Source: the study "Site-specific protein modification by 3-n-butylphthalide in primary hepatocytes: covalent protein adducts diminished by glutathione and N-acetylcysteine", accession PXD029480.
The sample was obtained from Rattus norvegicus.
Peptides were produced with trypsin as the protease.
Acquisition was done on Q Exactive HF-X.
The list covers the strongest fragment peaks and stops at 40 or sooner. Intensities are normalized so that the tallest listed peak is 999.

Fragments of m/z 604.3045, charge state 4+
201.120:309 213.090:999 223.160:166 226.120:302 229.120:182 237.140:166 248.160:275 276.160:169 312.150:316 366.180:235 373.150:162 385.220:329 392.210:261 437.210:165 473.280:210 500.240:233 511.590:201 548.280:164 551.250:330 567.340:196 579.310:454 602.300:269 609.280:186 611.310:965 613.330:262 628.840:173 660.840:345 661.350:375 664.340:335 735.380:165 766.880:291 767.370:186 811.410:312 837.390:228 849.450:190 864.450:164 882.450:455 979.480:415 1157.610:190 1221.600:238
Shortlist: {"GGAEVHIFAPDVPQM[Oxidation]HVIDHTK": "firm"}
Mods: oxidation on M15
Chemical formula: C107H164N30O32S
Intensity explained: 58%
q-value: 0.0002
Precursor neutral mass: 2413.189 Da
Fragment matches: 611.310: y10++; 882.450: b9; 579.310: y10-CH4SO++; 660.840: y11++; 664.340: b7; 551.250: b6; 385.220: y3; 811.410: b8; 226.120: internal PQ; 766.880: y13++; 248.160: y2; 602.300: y10-H2O++; 613.330: y5; 1221.600: y10; 366.180: internal EVH; 500.240: y4; 511.590: y13+++; 1157.610: y10-CH4SO; 849.450: y7; 609.280: internal PQM[Oxidation]HV; 229.120: internal EV; 628.840: y11-CH4SO++